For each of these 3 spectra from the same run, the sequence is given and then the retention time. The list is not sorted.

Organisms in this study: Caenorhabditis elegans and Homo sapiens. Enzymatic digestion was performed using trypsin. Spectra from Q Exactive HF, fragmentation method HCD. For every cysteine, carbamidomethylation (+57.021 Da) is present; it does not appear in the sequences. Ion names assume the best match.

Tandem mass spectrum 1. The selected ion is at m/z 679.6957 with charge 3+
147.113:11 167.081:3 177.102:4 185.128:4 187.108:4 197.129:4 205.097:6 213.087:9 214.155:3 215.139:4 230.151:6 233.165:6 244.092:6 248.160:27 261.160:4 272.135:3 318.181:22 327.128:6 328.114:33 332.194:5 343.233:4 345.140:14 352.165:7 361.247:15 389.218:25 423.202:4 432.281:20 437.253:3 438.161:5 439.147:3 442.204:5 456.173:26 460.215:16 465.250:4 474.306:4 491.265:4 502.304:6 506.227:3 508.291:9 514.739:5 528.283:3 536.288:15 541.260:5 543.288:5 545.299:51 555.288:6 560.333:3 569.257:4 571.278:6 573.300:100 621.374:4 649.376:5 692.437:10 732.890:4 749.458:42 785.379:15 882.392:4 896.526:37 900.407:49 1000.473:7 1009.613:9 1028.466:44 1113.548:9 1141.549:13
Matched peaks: 147.11 = y1 +K, 248.16 = y2 +T, 361.25 = y3 +I, 432.28 = y4 +A, 692.44 = y6 +FL, 749.46 = y7 +G, 896.53 = y8 +F, 1009.61 = y9 +L, 732.89 = y13²⁺, 272.14 = b2 +RD, 460.22 = b4 +TS, 573.30 = b5 +L, 785.38 = b7 +PN(deam), 900.41 = b8 +D, 1028.47 = b9 +Q, 514.74 = b9²⁺, 1141.55 = b10 +L, 571.28 = b10²⁺, 230.15 = y2-H2O, 343.23 = y3-H2O, 560.33 = y10-H2O²⁺, 442.20 = b4-H2O, 555.29 = b5-H2O, 882.39 = b8-H2O, 506.23 = b9-NH3²⁺, 1000.47 = a9, 1113.55 = a10, 177.10 = int(FG-CO), 185.13 = int(LA), 197.13 = int(IT-H2O), 205.10 = int(FG), 213.09 = int(PN(deam)), 215.14 = int(IT), 233.17 = int(LF-CO), 244.09 = int(DQ), 261.16 = int(LF), 318.18 = int(LFG), 328.11 = int(PN(deam)D), 332.19 = int(FLA), 352.17 = int(FGF), 389.22 = int(QLF), 456.17 = int(PN(deam)DQ), 465.25 = int(LFGF), 569.26 = int(PN(deam)DQL)
Candidates:
1. RDTSLPN(deam)DQLFGFLAITK - 0.98
Elution time: 142.7 minutes

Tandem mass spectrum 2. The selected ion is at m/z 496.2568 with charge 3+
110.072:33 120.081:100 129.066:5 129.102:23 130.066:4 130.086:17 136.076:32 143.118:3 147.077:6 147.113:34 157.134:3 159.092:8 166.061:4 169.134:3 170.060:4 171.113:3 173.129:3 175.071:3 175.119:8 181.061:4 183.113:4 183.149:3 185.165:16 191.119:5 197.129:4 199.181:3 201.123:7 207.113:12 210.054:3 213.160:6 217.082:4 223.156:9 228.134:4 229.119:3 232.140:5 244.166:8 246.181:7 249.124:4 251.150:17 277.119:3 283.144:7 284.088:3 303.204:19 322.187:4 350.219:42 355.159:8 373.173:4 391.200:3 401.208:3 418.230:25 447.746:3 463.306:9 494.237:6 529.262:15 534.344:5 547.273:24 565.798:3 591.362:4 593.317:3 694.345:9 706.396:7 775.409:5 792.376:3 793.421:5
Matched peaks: 147.11 = y1 +K, 246.18 = y2 +V, 303.20 = y3 +G, 418.23 = y4 +N(deam), 547.27 = y5 +E, 694.35 = y6 +F, 213.16 = b2 +VI, 350.22 = b3 +H, 463.31 = b4 +I, 534.34 = b5 +A, 591.36 = b6 +G, 706.40 = b7 +D, 793.42 = b8 +S, 129.10 = y1-H2O, 130.09 = y1-NH3, 401.21 = y4-NH3, 529.26 = y5-H2O, 775.41 = b8-H2O, 185.17 = a2, 129.07 = int(AG), 223.16 = int(IH-CO), 249.12 = int(FE-CO), 251.15 = int(IH), 277.12 = int(FE), 322.19 = int(HIA), 110.07 = Imm-H, 120.08 = Imm-F
Candidates:
1. VIHIAGDSFEN(deam)GVK - 0.99
Elution time: 83.0 minutes

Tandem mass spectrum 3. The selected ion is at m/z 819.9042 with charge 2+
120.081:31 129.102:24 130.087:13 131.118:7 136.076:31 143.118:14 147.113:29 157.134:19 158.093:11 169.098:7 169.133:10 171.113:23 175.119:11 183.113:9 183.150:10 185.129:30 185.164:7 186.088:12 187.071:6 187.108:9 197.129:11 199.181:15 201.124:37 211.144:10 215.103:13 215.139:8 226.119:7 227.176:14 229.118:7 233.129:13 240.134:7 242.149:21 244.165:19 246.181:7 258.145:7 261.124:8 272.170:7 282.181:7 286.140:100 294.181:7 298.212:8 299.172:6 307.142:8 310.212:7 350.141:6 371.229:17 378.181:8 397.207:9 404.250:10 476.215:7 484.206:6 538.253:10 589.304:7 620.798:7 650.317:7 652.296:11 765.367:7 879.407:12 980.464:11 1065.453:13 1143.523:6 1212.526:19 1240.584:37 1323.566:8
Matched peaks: 147.11 = y1 +K, 294.18 = y2 +F, 538.25 = y4 +N(deam)E, 652.30 = y5 +N, 765.37 = y6 +I, 879.41 = y7 +N, 980.46 = y8 +T, 1143.52 = y9 +Y, 1240.58 = y10 +P, 620.80 = y10²⁺, 171.11 = b2 +VA, 286.14 = b3 +D, 129.10 = y1-H2O, 130.09 = y1-NH3, 143.12 = a2, 258.15 = a3, 183.15 = int(IP-CO), 187.07 = int(AD), 201.12 = int(DI-CO), 211.14 = int(IP), 229.12 = int(DI), 233.13 = int(PY-CO), 261.12 = int(PY), 397.21 = int(ADIP), 476.22 = int(PYTN), 120.08 = Imm-F, 136.08 = Imm-Y
Candidates:
1. VADIPYTNINN(deam)EFK - 0.90
2. VADIPYTNIN(deam)NEFK - 0.05
The peaks do not settle the modification site.
Elution time: 116.4 minutes